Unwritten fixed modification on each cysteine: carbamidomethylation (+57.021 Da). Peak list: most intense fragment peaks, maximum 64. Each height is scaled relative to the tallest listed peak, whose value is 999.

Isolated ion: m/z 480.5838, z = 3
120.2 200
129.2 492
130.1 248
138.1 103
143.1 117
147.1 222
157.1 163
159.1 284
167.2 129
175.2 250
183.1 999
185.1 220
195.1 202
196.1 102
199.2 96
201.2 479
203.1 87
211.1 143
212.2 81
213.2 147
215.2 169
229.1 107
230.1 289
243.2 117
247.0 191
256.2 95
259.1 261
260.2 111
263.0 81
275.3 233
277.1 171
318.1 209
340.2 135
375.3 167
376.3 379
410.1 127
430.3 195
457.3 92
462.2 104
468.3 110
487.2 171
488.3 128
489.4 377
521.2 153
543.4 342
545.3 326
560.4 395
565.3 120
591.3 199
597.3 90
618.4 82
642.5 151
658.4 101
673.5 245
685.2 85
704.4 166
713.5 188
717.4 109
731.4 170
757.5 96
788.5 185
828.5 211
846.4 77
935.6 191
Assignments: 120.2 is immonium F, 129.2 is y1-H2O, 138.1 is y2(2+), 147.1 is y1, 201.2 is a2, 211.1 is b2-H2O, 229.1 is b2, 275.3 is y2, 340.2 is b3-H2O, 375.3 is b6-H2O(2+), 376.3 is y3, 468.3 is y8(2+), 487.2 is b4-H2O, 489.4 is y4, 543.4 is y5-NH3, 560.4 is y5, 673.5 is y6, 788.5 is y7, 935.6 is y8
What it could be:
1. EVEM[Oxidation]FDLALTKK | 0.99
Formula: C64H106N14O21S | Theoretical neutral mass: 1438.7378 Da | Intensity explained: 38% | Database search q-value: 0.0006

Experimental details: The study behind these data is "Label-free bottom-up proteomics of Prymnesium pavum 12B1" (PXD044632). The biological source of the sample is Prymnesium parvum. Recorded for this sample: strain: 12B1; material: lyophilized cell pellet; extract: tryptic peptides (urea/SDS lysate). Proteolysis: trypsin. Instrument: Orbitrap Fusion, HCD. Expect fragment mass errors of up to 0.5 m/z.